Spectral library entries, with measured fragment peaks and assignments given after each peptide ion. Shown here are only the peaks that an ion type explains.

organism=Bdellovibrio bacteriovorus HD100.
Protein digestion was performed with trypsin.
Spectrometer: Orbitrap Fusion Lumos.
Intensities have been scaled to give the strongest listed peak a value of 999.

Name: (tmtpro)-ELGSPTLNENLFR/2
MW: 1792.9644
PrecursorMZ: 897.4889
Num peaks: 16
305.22 285 tag ion
406.26 208 a1
434.26 733 b1
547.34 247 b2
549.31 573 y4
604.36 254 b3
663.40 238 a4
691.40 483 b4
775.37 162 y6-NH3
888.48 417 p-H2O^2
905.48 241 y7
1002.59 206 b7
1103.58 809 y9
1190.62 347 y10
1247.64 822 y11
1360.72 999 y12
Match confidence: very strong, 99%

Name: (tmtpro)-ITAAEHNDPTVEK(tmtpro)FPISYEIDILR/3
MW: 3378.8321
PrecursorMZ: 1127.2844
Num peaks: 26
305.21 83 tag ion
401.29 395 y3
418.30 281 b1
519.35 113 b2
578.80 390 b8^2
590.38 113 b3
629.40 102 y5
661.42 157 b4
790.46 326 b5
899.53 138 y12^2
927.52 131 b6
964.04 84 y13^2
1006.59 112 int PTVEK(tmtpro)F
1008.06 284 b13^2
1008.54 232 y8
1041.57 94 b7
1081.59 259 b14^2
1112.63 999 y16^2
1121.61 222 y9
1156.59 784 b8
1218.67 594 y10
1295.69 198 y19^2
1365.74 197 y11
1481.77 160 y23^2
1490.28 85 b21^2
2224.24 143 y16
Match confidence: very strong, 99%

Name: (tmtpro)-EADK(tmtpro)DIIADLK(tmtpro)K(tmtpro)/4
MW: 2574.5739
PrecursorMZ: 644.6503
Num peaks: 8
305.21 398 tag ion
434.26 386 b1
451.32 999 y1
498.85 330 y3^2
584.33 426 b5^2
652.76 351 y9^3
697.41 238 b7^2
790.44 317 b9^2
Match confidence: very strong, 99%

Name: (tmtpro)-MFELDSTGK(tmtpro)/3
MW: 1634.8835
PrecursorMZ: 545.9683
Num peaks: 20
120.08 97 immonium F
229.12 63 int LD
277.12 42 int FE
305.22 87 tag ion
408.26 64 a1
436.25 403 b1
451.32 273 y1
508.34 765 y2
555.33 61 a2
583.32 426 b2
609.39 161 y3
684.37 106 a3
696.42 101 y4
712.36 999 b3
793.43 34 y5-H2O
797.45 29 a4
811.45 59 y5
825.45 103 b4
940.48 140 b5
1009.50 58 b6-H2O
Match confidence: strong, 95%

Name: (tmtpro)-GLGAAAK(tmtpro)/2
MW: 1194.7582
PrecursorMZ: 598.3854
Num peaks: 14
305.21 666 tag ion
362.24 385 b1
447.33 229 a2
451.32 999 y1
475.32 349 b2
522.36 464 y2
532.34 279 b3
589.87 162 p-NH3^2
593.39 388 y3
603.38 510 b4
664.43 204 y4
674.41 607 b5
721.45 546 y5
745.45 672 b6
Match confidence: very strong, 99%

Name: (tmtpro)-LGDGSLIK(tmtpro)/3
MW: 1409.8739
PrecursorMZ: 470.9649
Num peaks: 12
305.21 101 tag ion
390.30 52 a1
418.30 102 b1
451.32 999 y1
475.32 103 b2
564.40 360 y2
590.35 130 b3
647.37 158 b4
706.40 79 a5
716.39 271 b5-H2O
734.40 410 b5
847.49 109 b6
Match confidence: very strong, 99%